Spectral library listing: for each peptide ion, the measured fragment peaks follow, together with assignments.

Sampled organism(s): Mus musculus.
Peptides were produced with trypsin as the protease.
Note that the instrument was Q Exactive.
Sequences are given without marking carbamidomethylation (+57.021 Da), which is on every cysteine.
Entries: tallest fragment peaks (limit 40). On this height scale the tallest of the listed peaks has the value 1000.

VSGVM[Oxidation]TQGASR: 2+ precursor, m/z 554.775
84.081 [266]
110.072 [178]
129.066 [202] "int GA"
129.103 [980] "int GV-CO"
141.102 [104]
147.077 [96]
147.113 [105]
157.098 [191] "int GV"
159.113 [494] "a2"
166.086 [111]
169.097 [109] "b2-H2O"
175.119 [428] "y1"
187.108 [380] "b2"
199.072 [116]
216.134 [135] "a3"
226.118 [578] "b3-H2O"
244.130 [719] "b3"
262.151 [151] "y2"
272.070 [139]
290.082 [128]
304.133 [139] "int GVM[Oxidation]"
315.203 [359] "a4"
343.198 [114] "b4"
374.674 [241] "y7-H2O(2+)"
383.677 [187] "y7(2+)"
390.209 [595] "y4"
391.164 [157] "int SGVM[Oxidation]"
433.214 [101] "y8(2+)"
505.243 [213] "y10(2+)"
518.270 [398] "y5"
619.316 [1000] "y6"
702.354 [719] "y7-CH4SO"
716.333 [241]
717.333 [363]
749.337 [109]
766.351 [771] "y7"
858.445 [285] "y9-CH4SO"
922.439 [248] "y9"
945.469 [147]
1009.468 [141] "y10"
Confidence: 99%